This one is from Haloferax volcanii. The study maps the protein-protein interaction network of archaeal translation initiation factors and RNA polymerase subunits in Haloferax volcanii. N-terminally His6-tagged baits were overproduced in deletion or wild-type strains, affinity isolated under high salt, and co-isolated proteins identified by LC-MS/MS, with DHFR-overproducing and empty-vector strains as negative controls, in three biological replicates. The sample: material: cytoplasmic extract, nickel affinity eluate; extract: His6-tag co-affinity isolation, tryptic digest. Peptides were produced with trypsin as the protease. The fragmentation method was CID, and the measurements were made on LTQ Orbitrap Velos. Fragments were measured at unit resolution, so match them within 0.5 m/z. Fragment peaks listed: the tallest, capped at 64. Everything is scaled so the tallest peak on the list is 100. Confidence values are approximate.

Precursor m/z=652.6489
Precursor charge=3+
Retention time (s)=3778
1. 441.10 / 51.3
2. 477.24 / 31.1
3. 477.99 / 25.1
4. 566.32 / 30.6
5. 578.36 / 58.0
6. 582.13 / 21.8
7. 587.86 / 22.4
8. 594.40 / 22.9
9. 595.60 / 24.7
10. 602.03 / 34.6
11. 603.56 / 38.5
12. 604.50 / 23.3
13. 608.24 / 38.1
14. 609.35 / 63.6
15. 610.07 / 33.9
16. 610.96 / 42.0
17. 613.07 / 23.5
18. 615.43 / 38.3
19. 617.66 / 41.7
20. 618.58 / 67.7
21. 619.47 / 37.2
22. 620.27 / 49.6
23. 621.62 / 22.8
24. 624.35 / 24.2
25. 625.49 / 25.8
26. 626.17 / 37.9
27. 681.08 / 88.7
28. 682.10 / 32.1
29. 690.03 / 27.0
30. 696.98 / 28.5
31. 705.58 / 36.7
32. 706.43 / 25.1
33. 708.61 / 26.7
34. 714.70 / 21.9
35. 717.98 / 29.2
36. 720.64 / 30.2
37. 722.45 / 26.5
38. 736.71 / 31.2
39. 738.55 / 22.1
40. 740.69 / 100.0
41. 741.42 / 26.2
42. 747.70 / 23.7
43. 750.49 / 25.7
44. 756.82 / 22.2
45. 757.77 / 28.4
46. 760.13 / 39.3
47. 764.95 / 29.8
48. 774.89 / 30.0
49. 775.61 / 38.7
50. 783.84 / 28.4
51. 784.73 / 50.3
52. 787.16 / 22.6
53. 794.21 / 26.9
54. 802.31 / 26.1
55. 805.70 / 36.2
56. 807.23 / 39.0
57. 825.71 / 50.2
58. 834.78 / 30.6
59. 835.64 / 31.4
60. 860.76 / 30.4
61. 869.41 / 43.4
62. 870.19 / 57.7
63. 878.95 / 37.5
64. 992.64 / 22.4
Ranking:
1) TVGAVATDGETFASATSTGGR	85%
2) other	15%
Calculated monoisotopic mass: 1954.9232 Da
Intensity explained: 18%
Bond coverage: 8 of 20
Precursor neutral mass: 1954.925 Da
Order not fixed by the main ion series: T1-V5, A6-D8, G9-F12, S14-A15, G19-R21
Peaks accounted for: 477.24 = y5, 578.36 = y6, 807.23 = y9, 621.62 = y13(2+), 764.95 = y16(2+), 610.96 = b13(2+), 690.03 = b15(2+), 740.69 = b16(2+), 783.84 = b17(2+), 834.78 = b18(2+)